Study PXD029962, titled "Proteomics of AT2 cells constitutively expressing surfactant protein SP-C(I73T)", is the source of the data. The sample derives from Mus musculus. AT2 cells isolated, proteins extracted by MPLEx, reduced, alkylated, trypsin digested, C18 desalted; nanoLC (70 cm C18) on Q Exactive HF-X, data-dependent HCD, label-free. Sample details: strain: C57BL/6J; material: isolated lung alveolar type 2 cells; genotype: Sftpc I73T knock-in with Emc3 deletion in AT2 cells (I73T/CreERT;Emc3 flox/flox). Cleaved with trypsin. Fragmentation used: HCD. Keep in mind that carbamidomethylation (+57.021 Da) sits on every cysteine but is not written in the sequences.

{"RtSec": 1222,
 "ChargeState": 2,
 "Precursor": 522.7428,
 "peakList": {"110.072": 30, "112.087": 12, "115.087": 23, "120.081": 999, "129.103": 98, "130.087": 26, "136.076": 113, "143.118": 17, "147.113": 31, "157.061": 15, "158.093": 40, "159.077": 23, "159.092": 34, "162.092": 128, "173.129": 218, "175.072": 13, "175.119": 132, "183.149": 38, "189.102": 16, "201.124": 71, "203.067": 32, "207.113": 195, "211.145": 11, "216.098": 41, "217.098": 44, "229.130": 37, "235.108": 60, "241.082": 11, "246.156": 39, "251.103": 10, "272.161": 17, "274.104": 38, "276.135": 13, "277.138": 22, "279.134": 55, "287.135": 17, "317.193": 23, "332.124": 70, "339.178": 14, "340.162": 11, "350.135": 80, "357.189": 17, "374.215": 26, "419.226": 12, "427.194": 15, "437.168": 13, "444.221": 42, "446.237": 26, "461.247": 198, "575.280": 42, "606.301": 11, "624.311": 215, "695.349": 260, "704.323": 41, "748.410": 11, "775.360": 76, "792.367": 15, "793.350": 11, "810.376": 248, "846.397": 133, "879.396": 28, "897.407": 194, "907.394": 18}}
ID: FSDAYSQAR - very high, 99%
Modified residues: none
Chemical formula: C45H65N13O16
Calculated monoisotopic mass: 1043.4672 Da
Bonds covered: 8 of 8
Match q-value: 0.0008
From protein: Mitochondria-eating protein (Spata18, Q0P557)
Protein positions: 304-312
Protein's organism: Mus musculus
Order not shown by the fragments: none
Ions assigned:
112.087	imm(R-17)
120.081	imm(F)
136.076	imm(Y)
158.093	y1-17
175.072	internal SD-28
175.119	y1
203.067	internal SD
207.113	a2
216.098	internal SQ
217.098	b2-18
229.130	y2-17
235.108	b2
246.156	y2
251.103	internal YS
274.104	internal SDA
287.135	internal SQA
332.124	b3-18
350.135	b3
357.189	y3-17
374.215	y3
437.168	internal SDAY
444.221	y4-17
461.247	y4
606.301	y5-18
624.311	y5
695.349	y6
792.367	y7-18
793.350	y7-17
810.376	y7
879.396	y8-18
897.407	y8